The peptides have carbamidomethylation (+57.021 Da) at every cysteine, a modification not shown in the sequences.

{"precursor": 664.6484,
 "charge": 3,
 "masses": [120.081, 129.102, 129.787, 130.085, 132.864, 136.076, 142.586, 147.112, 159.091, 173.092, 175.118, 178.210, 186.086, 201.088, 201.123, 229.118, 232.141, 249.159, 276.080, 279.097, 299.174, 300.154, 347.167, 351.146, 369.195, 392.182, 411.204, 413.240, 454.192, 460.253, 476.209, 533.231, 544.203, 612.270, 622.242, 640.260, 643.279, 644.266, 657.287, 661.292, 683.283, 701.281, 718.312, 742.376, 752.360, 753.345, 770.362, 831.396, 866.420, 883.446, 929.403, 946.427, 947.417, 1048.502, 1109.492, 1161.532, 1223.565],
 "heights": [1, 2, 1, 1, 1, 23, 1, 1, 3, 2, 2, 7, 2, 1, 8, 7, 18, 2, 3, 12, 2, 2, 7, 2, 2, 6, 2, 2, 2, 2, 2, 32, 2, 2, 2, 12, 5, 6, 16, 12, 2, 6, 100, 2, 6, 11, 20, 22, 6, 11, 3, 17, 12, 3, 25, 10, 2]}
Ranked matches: {"LDAGNGEIIYDIGQGEDGR": "very strong, 99%"}
Formula: C83H130N24O33
Calculated monoisotopic mass: 1990.9232 Da
Share of listed intensity explained: 88%
Bonds covered: 14 of 18
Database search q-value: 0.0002
Precursor neutral mass: 1990.923 Da
Order not fixed by the main ion series: L1-D2, G4-E7
Assigned peaks: 175.118 [y1], 232.141 [y2], 347.167 [y3], 476.209 [y4], 533.231 [y5], 661.292 [y6], 718.312 [y7], 831.396 [y8], 946.427 [y9], 1109.492 [y10], 229.118 [b2], 300.154 [b3], 657.287 [b7], 770.362 [b8], 883.446 [b9], 1161.532 [b11], 643.279 [y6-H2O], 644.266 [y6-NH3], 701.281 [y7-NH3], 351.146 [y7-NH3²⁺], 929.403 [y9-NH3], 454.192 [b5-NH3], 640.260 [b7-NH3], 752.360 [b8-H2O], 753.345 [b8-NH3], 866.420 [b9-NH3], 201.123 [a2], 742.376 [a8], 186.086 [int(GQ)], 279.097 [int(YD)], 392.182 [int(IYD)], 413.240 [int(GEII)], 136.076 [Y immonium]

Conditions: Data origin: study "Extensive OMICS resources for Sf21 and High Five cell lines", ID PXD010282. The study's record names Spodoptera frugiperda and Trichoplusia ni. Experimental condition: strain: High Five; material: cells; extract: tryptic peptides, high pH reversed-phase prefractionated; method: MaxQuant Andromeda peak list, HCD FTMS. The protease here was trypsin. Where isotope peaks gave a fragment's charge, it was converted to its singly charged m/z.